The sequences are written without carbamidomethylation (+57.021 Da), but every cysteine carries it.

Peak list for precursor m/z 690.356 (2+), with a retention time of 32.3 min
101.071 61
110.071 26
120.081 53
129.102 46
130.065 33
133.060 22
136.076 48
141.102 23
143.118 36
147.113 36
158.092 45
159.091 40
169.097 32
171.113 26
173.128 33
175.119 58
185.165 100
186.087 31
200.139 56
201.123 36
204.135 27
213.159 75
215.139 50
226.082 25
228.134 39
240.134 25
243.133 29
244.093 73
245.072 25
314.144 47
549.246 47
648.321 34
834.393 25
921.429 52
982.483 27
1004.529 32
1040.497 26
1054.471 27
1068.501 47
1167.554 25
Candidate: IVINTEDDSFVK
Match probability: 90%
Modified residues: none
Elemental formula: C61H98N14O22
Monoisotopic mass: 1378.6980 Da
Interpreted peaks: y1 147.113, y9 1054.471, y10 1167.554, b2 213.159, y1-18 129.102, a2 185.165, Imm-F 120.081
Apparently also in the isolation window: NAQFSWVTEDGK (2+), giving b2 186.087, y2 204.135, b3 314.144, y6 648.321, y8 921.429, y9 1068.501

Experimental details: The material is from Arabidopsis thaliana. Sample conditions: material: anthers; time: flower stage 12-15; genotype: wild type; extract: anti-FLAG immunoprecipitation. The protease here was trypsin. Instrument = LTQ; fragmentation = HCD.